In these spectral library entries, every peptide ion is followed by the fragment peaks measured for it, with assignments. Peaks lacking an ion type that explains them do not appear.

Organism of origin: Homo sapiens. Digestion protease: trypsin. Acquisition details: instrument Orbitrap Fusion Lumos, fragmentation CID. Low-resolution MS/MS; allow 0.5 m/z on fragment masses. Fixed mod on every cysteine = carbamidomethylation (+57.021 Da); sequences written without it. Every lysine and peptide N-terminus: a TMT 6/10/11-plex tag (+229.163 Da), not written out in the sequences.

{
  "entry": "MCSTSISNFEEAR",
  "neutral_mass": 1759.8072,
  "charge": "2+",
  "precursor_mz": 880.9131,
  "productMz": [333.29,361.20,375.22,493.30,503.30,504.33,521.30,608.30,651.42,681.31,691.48,709.38,765.35,778.47,796.46,835.40,852.49,853.68,872.01,909.58,965.46,996.60,1052.65,1110.58,1111.39,1153.69,1240.65,1241.51,1257.60,1368.78,1386.71,1400.69,1401.68,1497.69,1498.78,1515.77,1516.87,1586.72],
  "rel_int": [16,14,18,13,6,12,15,20,7,14,12,30,8,30,29,27,61,10,44,55,31,28,39,30,6,51,51,9,29,7,74,100,13,6,12,90,7,33],
  "assignment": ["a1","b1","y3","a2","b2-H2O","y4","b2","b3","y5","a4","b4-H2O","b4","y6","b5-H2O","b5","y7-NH3","y7","y7 iso1","p-H2O^2","b6","y8","b7","y9","b8","b8 iso1","y10","y11","y11 iso1","b9","b10-H2O","b10","y12","y12 iso1","b11-H2O","b11-NH3","b11","b11 iso1","b12"]
}
How sure: confident

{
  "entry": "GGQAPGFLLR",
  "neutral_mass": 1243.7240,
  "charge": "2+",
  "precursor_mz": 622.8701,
  "productMz": [259.24,271.13,287.15,288.23,316.19,344.35,384.33,401.32,444.35,472.30,515.40,531.43,543.39,614.07,685.44,697.46,702.50,703.49,773.52,844.48,845.38,901.61,929.61,957.59,958.59,1070.69,1071.76],
  "rel_int": [4,9,8,5,3,11,9,5,12,47,30,4,100,59,16,40,63,5,40,80,7,8,5,81,22,79,4],
  "assignment": ["a1","y2-NH3","b1","y2","a2","b2","y3-NH3","y3","a3","b3","a4","y4-NH3","b4","p-H2O^2","y6-NH3","b6","y6","y6 iso1","y7","b7","b7 iso1","y8","a8","b8","y9","b9","b9 iso1"]
}
How sure: confident

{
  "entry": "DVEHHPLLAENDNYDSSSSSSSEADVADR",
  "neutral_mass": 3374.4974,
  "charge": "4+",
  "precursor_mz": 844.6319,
  "productMz": [290.25,361.24,460.37,575.34,576.31,646.42,647.29,664.90,693.93,751.88,775.08,780.90,809.91,862.38,863.38,911.10,934.76,939.30,949.53,950.48,973.08,996.86,1006.14,1029.81,1036.51,1037.46,1068.16,1123.49,1210.51],
  "rel_int": [5,13,9,17,5,19,5,15,17,9,44,14,23,27,8,48,46,15,19,7,38,13,100,54,12,5,11,6,4],
  "assignment": ["y2","y3","y4","y5","y5 iso1","y6","y6 iso1","b15^3","b16^3","b18^3","y7 or b19-H2O^3","b19^3","b20^3","y8","y8 iso1","b23^3","b24^3","b14^2","y9","y9 iso1","b25^3","b15^2","b26^3","b27^3","y10","y10 iso1","y20^2 or b28^3","y11","y12"]
}
How sure: confident